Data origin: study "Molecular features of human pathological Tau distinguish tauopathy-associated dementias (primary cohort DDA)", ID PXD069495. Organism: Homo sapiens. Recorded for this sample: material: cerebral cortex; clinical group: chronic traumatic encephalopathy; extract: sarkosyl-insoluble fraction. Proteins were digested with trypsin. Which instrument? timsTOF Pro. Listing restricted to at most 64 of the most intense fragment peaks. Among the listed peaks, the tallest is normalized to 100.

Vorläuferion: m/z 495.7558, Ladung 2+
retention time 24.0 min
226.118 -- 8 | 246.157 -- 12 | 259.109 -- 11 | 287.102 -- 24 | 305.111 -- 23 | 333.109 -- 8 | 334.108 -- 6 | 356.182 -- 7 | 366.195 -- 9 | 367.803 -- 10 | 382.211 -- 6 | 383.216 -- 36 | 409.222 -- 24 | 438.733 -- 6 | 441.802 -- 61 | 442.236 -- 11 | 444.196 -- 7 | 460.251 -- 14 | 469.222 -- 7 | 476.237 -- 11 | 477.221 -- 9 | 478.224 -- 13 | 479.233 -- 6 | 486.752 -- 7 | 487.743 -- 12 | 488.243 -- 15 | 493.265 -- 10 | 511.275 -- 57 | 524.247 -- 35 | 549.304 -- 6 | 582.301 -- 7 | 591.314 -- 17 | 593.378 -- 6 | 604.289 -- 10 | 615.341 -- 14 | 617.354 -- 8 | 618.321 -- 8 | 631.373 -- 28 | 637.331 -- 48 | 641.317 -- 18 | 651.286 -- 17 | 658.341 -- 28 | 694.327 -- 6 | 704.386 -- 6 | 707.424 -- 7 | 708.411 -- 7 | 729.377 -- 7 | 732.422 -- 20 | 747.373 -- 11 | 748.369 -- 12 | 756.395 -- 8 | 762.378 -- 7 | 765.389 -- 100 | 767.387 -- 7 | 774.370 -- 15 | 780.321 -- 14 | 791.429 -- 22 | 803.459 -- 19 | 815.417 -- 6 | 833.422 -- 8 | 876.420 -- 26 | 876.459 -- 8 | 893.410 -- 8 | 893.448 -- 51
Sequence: PQQIDYAR (confidence 0.99)
Elemental formula: C43H67N13O14; Monoisotopic mass: 989.4930 Da; Backbone bonds with an ion: 6 of 7; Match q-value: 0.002; From protein: Far upstream element-binding protein 1 (FUBP1, Q96AE4); Neutral mass: 989.497 Da
Fragment annotation: 226.12 (b2), 246.16 (y2), 409.22 (y3), 486.75 (parent-H2O^2), 524.25 (y4), 637.33 (y5), 747.37 (y6-H2O), 748.37 (y6-NH3), 765.39 (y6), 876.42 (y7-NH3), 893.45 (y7)